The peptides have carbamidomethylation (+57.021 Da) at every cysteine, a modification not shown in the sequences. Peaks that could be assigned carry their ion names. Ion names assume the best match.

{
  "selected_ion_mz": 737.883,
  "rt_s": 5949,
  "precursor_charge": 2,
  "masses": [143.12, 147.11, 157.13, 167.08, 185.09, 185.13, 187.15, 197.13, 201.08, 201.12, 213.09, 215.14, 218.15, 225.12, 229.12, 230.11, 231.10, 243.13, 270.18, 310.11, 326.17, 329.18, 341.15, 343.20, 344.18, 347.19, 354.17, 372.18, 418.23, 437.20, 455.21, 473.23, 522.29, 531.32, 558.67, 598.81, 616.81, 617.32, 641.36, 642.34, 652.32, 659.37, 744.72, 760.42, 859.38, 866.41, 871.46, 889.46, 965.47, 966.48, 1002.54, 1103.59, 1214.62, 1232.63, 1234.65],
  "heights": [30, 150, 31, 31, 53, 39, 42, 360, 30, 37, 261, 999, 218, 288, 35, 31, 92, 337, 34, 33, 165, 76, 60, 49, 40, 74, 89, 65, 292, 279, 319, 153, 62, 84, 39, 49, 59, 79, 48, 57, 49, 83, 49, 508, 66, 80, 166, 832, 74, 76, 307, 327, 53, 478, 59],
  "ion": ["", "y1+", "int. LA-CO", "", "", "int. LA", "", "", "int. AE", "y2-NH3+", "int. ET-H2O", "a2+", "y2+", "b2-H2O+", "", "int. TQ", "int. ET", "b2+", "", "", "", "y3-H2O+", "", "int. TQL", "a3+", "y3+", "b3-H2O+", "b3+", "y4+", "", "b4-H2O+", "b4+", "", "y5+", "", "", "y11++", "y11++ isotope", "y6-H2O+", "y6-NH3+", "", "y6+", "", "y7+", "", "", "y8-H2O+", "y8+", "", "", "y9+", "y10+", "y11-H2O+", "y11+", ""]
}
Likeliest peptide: EIETLETQLAEAK (0.99)
PTMs: none
Elemental formula: C63H107N15O25
Calculated monoisotopic mass: 1473.7563 Da
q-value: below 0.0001
From protein: histidine kinase (B9G79_03745, A0A1Z3N5I0)
Position in protein: 291-303
Organism: Bdellovibrio bacteriovorus
Order not shown by the fragments: E1-I2

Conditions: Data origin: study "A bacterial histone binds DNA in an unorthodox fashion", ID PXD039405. The sample: organism: Bdellovibrio bacteriovorus; material: cells; extract: whole cell extract; method: Q Exactive, HCD, 120 min gradient. enzyme=trypsin. Tandem mass spectra were obtained by HCD.